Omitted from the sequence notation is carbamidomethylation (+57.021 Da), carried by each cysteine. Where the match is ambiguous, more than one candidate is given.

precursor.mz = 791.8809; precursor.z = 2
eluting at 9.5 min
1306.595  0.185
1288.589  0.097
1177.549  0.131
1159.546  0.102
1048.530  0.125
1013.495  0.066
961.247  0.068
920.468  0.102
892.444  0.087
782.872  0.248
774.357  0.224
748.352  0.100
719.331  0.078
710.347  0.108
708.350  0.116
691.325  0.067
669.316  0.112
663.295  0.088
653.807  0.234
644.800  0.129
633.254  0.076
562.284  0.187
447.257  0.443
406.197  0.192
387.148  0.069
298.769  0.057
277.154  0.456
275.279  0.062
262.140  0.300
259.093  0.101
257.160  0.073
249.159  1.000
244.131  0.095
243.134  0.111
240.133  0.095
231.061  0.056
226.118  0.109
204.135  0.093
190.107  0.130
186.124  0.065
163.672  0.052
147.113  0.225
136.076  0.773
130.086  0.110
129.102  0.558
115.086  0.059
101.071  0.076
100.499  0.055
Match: YLEEQKTEN[Deamidated]GKDK 99%
Mods: deamidation on N9; Monoisotopic mass: 1581.7522 Da; Precursor mass error: -3.1 ppm; Source protein: Thyroid hormone receptor-associated protein 3 (THRAP3, Q9Y2W1); Location: 348-360; Organism: Homo sapiens; Measured neutral mass: 1581.747 Da
Matched peaks: 249.159: a2; 136.076: imm. Y; 129.102: y1-18; 277.154: b2; 447.257: y4; 262.140: y2; 782.872: precursor-18(2+); 653.807: y11(2+); 147.113: y1; 774.357: b6-17; 406.197: b3; 562.284: y5; 1306.595: y11; 644.800: y11-18(2+); 1048.530: y9; 243.134: int(LE); 130.086: y1-17; 710.347: y12(2+); 920.468: y8; 1159.546: y10-18; 259.093: int(EE); 1288.589: y11-18; 244.131: y2-18; 663.295: b5; 892.444: b7; 101.071: imm. Q; 257.160: int(QK); 387.148: int(EEQ); 691.325: y6; 186.124: int(GK)

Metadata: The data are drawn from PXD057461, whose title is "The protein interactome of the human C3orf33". Species of origin: Homo sapiens. Recorded for this sample: strain: U2OS; material: cells; genotype: stable expression of 3xFlag-tagged C3orf33; treatment: anti-Flag affinity purification; medium: DMEM high glucose with 10% FBS; extract: anti-Flag bead eluate (3xFlag peptide competition). Proteins were digested with trypsin. Note that the instrument was Q Exactive.